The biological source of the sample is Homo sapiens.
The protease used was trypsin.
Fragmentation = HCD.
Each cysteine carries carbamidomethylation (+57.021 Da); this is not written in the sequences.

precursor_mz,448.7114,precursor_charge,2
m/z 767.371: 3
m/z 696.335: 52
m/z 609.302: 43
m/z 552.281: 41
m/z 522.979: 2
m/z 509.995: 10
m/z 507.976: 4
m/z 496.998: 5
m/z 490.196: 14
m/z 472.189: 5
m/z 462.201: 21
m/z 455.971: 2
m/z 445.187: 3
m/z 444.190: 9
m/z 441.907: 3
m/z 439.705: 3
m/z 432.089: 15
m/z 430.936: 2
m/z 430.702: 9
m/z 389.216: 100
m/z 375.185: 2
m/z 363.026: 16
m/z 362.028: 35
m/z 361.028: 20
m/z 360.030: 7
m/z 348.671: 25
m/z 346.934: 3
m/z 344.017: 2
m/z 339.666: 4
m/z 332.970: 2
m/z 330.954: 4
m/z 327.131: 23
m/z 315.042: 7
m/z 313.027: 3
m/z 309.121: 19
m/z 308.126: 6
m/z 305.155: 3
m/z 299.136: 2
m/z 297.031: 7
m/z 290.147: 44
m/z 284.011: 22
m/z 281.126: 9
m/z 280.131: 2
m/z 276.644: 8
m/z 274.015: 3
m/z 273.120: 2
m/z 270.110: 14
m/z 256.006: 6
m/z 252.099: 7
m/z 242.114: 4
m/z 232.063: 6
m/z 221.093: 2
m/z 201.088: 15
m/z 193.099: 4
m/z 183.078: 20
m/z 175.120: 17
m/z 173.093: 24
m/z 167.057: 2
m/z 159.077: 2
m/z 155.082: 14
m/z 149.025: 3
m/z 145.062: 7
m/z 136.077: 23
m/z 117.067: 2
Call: EASGYVDR
Probability correct: 0.99
Alternative assignments: nothing close
Molecular formula: C37H57N11O15; Mass error: +5.2 ppm; Taxon: Homo sapiens; Neutral mass: 895.408 Da
Peak annotations:
175.120 → y1
290.147 → y2
389.216 → y3
552.281 → y4
276.644 → y4^2
609.302 → y5
305.155 → y5^2
696.335 → y6
348.671 → y6^2
767.371 → y7
201.088 → b2
273.120 → y2-NH3
339.666 → y6-H2O^2
375.185 → y7-H2O^2
183.078 → b2-H2O
270.110 → b3-H2O
327.131 → b4-H2O
490.196 → b5-H2O
173.093 → a2
439.705 → precursor-H2O^2
117.067 → internal-SG-CO
145.062 → internal-SG
159.077 → internal-AS
193.099 → internal-GY-CO
221.093 → internal-GY
308.126 → internal-SGY
136.077 → imm Y